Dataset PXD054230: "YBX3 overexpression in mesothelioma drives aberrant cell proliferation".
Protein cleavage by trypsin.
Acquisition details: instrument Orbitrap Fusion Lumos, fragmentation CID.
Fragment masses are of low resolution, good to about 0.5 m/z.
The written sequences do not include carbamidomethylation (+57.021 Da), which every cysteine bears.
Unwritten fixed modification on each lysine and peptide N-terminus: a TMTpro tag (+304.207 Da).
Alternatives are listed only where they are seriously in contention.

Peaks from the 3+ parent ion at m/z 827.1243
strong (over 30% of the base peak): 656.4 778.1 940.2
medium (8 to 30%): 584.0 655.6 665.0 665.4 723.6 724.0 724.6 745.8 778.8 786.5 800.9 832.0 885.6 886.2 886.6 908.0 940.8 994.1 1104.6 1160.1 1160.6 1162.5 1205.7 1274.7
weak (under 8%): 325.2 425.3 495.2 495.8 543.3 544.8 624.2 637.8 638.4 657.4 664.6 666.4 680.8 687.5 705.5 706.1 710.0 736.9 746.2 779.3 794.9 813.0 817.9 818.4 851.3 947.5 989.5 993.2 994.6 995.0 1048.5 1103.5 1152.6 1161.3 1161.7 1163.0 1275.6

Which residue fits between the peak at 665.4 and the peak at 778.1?
That is a gap of 112.7, so it matches leucine or isoleucine (L/I) (residue mass 113.1).

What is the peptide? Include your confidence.
STGDIAGTVVPETNKEPR
How sure: 99%

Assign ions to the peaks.
665.4 -> b(4), 666.4 -> b(4) isotope, 687.5 -> y(9)^2+, 736.9 -> y(10)^2+, 778.1 -> b(5), 908.0 -> y(14)^2+, 947.5 -> y(5), 989.5 -> b(8)-H2O, 994.1 -> y(16)^2+, 1048.5 -> y(6), 1104.6 -> b(16)^2+, 1160.6 -> y(7)-NH3, 1205.7 -> b(10), 1274.7 -> y(8), 1275.6 -> y(8) isotope

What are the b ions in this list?
b4, b5, b10 and b16.

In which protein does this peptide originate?
Tight junction protein 2 (TJP2, Q9UDY2), residues 461 to 478.